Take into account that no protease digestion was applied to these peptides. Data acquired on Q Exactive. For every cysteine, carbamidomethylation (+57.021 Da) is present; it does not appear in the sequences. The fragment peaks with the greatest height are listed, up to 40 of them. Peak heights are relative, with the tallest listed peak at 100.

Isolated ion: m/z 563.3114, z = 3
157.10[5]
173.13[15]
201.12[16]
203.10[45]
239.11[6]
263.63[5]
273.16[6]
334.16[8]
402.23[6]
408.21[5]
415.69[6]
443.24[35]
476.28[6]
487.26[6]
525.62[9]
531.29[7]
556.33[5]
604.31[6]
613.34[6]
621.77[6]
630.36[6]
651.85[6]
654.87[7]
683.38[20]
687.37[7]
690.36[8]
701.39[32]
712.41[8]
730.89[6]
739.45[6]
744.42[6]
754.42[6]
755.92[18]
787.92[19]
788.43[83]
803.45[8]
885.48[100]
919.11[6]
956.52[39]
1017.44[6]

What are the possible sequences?
ISGKM[+15.9949]AKAPSAARSLPS [near certain]

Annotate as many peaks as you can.
173.13 (a2); 201.12 (b2); 203.10 (y2); 273.16 (int. SGK); 402.23 (b8(2+)); 443.24 (y9(2+)); 525.62 (y16(3+)); 604.31 (b6); 630.36 (y6); 651.85 (y13(2+)); 683.38 (y7-H2O); 701.39 (y7); 739.45 (b8-CH4SO); 755.92 (y16-CH4SO(2+)); 787.92 (y16(2+)); 788.43 (y8); 803.45 (b8); 885.48 (y9); 956.52 (y10)